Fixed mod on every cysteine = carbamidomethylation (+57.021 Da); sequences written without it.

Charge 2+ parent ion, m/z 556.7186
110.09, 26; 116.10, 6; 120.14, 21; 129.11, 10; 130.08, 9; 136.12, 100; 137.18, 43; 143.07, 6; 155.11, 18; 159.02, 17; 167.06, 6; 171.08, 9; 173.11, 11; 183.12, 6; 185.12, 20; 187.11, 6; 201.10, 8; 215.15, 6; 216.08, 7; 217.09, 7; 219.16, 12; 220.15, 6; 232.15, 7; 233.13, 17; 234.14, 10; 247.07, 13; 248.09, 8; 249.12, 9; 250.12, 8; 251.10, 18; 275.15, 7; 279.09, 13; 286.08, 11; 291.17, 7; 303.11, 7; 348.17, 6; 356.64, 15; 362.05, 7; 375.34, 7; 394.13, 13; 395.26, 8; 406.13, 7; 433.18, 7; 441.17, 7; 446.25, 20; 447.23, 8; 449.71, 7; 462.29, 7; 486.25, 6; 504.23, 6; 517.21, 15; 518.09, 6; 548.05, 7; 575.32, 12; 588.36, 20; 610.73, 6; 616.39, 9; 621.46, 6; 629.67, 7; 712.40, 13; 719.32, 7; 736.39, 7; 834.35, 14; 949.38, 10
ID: YDDMAACMK[Label:13C(6)15N(2)], probability 99%
Mods: a heavy SILAC label on K9 | Monoisotopic mass: 1111.4228 Da | Mass error: -0.1 ppm | Explained intensity: 23% | Bonds covered: 8 of 8 | Protein: 14-3-3 protein zeta/delta (YWHAZ, P63104) | Location: 19-27 | Measured neutral mass: 1111.423 Da
Fragment matches: 155.11 y1, 286.08 y2, 446.25 y3, 517.21 y4, 588.36 y5, 719.32 y6, 834.35 y7, 949.38 y8, 279.09 b2, 394.13 b3, 251.10 a2, 447.23 y3 13C, 518.09 y4 13C

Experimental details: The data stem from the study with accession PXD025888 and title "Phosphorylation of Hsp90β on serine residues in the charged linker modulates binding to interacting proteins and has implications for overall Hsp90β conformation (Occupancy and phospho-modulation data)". The sample was taken from Homo sapiens. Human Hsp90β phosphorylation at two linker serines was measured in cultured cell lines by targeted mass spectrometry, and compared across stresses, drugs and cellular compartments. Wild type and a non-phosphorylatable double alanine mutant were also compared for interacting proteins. Analysis was carried out on Orbitrap Fusion. MS2 resolution: low (0.5 m/z tolerance).